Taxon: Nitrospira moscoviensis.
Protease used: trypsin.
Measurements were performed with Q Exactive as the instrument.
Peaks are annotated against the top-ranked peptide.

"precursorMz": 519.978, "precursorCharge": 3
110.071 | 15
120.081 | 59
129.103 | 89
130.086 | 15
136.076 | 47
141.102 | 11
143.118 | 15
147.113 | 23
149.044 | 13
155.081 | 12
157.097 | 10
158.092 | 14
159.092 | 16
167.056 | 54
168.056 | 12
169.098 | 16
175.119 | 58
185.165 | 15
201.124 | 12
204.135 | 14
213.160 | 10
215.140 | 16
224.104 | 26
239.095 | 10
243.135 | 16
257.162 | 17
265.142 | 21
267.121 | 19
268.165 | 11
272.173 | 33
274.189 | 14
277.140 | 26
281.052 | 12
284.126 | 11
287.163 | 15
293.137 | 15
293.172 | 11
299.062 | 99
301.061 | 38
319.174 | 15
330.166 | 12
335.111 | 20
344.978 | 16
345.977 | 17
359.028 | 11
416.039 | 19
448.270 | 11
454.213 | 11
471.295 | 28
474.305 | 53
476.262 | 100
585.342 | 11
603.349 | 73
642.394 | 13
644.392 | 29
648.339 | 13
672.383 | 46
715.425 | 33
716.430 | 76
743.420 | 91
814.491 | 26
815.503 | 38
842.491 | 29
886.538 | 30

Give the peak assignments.
y1 +R = 175.12, y2 +V = 274.19, y4 +SL = 474.31, y5 +E = 603.35, y6 +L = 716.43, y7 +V = 815.50, y8 +A = 886.54, b4 = 476.26, b5(2+) +P = 287.16, b6 +V = 672.38, b7 +A = 743.42, b8 +V = 842.49, y1-NH3 = 158.09, y2-NH3 = 257.16, y5-H2O = 585.34, y5-H2O(2+) = 293.17, a4 = 448.27, a6 = 644.39, a7 = 715.43, a8 = 814.49, int(GV-CO) = 129.10, int(GV) = 157.10, int(VL-CO) = 185.17, int(SL) = 201.12, int(VL) = 213.16, int(LE-CO) = 215.14, int(LE) = 243.14, int(PVA) = 268.17, int(LES) = 330.17, Y immonium = 136.08

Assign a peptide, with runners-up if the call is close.
#1 RGVYPVAVLESLVR (prob. 99%)

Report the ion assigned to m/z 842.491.
m/z 842.491 represents b8, namely the first 8 residues (RGVYPVAV), charge 1+.

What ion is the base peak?
The annotation at m/z 476.262 is b4, which stands for the first 4 residues (RGVY), charge 1+.

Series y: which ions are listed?
y1, y2, y4, y5, y6, y7 and y8.

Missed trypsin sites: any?
After R1; 1 in total.